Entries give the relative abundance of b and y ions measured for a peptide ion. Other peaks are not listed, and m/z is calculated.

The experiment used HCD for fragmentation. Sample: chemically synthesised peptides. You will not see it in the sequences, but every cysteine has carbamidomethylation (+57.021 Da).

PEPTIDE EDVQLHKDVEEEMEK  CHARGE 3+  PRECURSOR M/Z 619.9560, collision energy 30
147.1128/84 = y1 | 245.0768/68 = b2 | 276.1554/15 = y2 | 407.1959/37 = y3 | 483.2380/10 = b8(2+)
536.2385/32 = y4 | 568.7606/50 = y9(2+) | 585.2878/10 = b5 | 637.2901/100 = y10(2+) | 661.8148/15 = b11(2+)
665.2811/51 = y5 | 693.8321/77 = y11(2+) | 757.8614/53 = y12(2+) | 791.8563/35 = b13(2+) | 794.3237/49 = y6
807.3956/66 = y13(2+) | 893.3921/36 = y7 | 1008.4190/58 = y8 | 1136.5140/29 = y9

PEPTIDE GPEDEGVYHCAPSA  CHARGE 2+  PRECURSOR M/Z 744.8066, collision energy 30
155.0815/28 = b2 | 177.0870/10 = y2 | 274.1397/100 = y3 | 284.1241/22 = b3 | 345.1768/8 = y4
399.1510/20 = b4 | 528.1936/8 = b5 | 642.2664/13 = y6 | 656.7668/7 = b12(2+) | 684.2835/6 = b7
805.3298/13 = y7 | 904.3982/8 = y8 | 961.4196/27 = y9 | 984.4058/11 = b9 | 1090.4623/10 = y10
1144.4364/7 = b10 | 1205.4891/16 = y11 | 1215.4735/44 = b11 | 1334.5317/11 = y12

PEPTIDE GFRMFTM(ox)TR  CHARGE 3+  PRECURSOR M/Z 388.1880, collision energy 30
175.1190/54 = y1 | 181.1028/24 = b3(2+) | 205.0972/8 = b2 | 262.6285/3 = y4(2+) | 276.1666/58 = y2
361.1983/100 = b3 | 423.2020/54 = y3 | 479.7335/24 = y7(2+) | 492.2387/38 = b4 | 524.2497/49 = y4
639.3072/26 = b5 | 671.3181/7 = y5 | 740.3549/3 = b6

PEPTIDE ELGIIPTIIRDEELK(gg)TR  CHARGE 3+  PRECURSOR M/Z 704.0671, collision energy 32
175.1190/2 = y1 | 243.1339/3 = b2 | 300.1554/7 = b3 | 413.2395/5 = b4 | 631.3886/2 = y4
637.3466/1 = y9(2+) | 693.8886/2 = y10(2+) | 744.4125/4 = y11(2+) | 760.4312/1 = y5 | 792.9388/100 = y12(2+)
849.4809/36 = y13(2+) | 889.4738/2 = y6 | 906.0229/4 = y14(2+) | 934.5336/38 = y15(2+) | 1004.5007/1 = y7